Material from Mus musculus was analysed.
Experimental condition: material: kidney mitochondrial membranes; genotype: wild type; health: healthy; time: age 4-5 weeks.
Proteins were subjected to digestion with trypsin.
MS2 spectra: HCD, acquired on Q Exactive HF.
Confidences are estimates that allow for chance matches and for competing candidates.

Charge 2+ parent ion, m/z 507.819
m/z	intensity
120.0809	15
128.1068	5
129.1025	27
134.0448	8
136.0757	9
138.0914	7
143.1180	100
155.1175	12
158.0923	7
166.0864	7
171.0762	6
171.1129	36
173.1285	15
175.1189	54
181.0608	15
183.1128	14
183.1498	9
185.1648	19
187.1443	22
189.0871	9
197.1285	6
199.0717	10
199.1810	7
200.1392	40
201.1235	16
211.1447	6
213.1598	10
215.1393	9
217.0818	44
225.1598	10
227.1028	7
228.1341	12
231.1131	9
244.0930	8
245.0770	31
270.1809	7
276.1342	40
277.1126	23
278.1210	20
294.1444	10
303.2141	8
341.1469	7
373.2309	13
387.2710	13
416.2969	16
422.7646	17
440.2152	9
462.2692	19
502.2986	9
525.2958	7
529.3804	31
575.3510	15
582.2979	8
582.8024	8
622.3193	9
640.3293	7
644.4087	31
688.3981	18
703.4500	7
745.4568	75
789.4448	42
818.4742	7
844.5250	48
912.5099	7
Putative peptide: GIVTDLIKR
Estimated confidence: 0.99
PTMs: none | Share of listed intensity explained: 39% | Bonds covered: 7 of 8 | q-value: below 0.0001 | Protein: Stress-70 protein, mitochondrial (Hspa9, P38647) | Species: Mus musculus | Order not fixed by the main ion series: G1-I2
Assignments: 175.12 [y1], 303.21 [y2], 416.30 [y3], 529.38 [y4], 644.41 [y5], 745.46 [y6], 373.23 [y6^2], 844.53 [y7], 422.76 [y7^2], 171.11 [b2], 270.18 [b3], 158.09 [y1-NH3], 143.12 [a2]